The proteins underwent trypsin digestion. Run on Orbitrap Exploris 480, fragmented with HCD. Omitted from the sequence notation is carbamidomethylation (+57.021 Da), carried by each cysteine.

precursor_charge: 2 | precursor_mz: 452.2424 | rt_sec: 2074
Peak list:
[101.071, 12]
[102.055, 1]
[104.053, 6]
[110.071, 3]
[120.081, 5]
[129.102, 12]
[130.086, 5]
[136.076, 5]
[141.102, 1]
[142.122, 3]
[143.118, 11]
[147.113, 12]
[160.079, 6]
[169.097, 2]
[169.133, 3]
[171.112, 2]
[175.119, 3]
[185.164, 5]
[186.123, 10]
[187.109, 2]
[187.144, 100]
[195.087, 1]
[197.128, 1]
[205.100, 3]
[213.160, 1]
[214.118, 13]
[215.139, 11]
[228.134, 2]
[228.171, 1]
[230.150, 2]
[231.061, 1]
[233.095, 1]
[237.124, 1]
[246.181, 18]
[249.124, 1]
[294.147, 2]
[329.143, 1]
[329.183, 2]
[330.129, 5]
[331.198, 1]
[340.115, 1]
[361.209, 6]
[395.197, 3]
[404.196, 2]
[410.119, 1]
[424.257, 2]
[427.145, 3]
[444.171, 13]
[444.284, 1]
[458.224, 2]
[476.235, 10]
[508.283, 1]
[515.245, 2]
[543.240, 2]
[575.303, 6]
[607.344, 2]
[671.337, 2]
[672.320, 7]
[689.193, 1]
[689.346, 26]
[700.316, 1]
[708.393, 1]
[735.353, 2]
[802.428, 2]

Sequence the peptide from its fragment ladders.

The precursor sits at m/z 452.2424 with charge 2+, so the neutral mass is 902.470 Da.

y series, reading in from the C-terminus, initial value water plus a proton (19.018):
y1 147.113: +128.095 = K
y2 246.181: +99.068 = V
y3 361.209: +115.028 = D
y4 476.235: +115.026 = D
y5 575.303: +99.068 = V
y6 689.346: +114.043 = N
y7 802.428: +113.082 = L/I
Subtract the last y ion from the whole peptide (MH+): 101.05 = T

The b ladder begins at 1.007 (a proton) and is read from the N-terminus:
b2 215.139: +214.132 = a gap, perhaps L/I + T
b3 329.183: +114.044 = N

This spectrum was matched to TLNVDDVK, which has a computed mass of 902.471 Da. Caveat: nothing in these steps tells L from I.

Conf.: almost certain, 99%
Peak labels: 129.102: y1-H2O, 130.086: y1-NH3, 147.113: y1, 186.123: internal NV-CO, 187.144: a2, 197.128: b2-H2O, 214.118: internal NV, 215.139: b2, 228.134: internal LN, 228.171: y2-H2O, 231.061: internal DD, 246.181: y2, 329.143: internal NVD, 329.183: b3, 330.129: internal VDD, 361.209: y3, 444.171: internal NVDD, 458.224: y4-H2O, 476.235: y4, 575.303: y5, 671.337: y6-H2O, 672.320: y6-NH3, 689.346: y6, 802.428: y7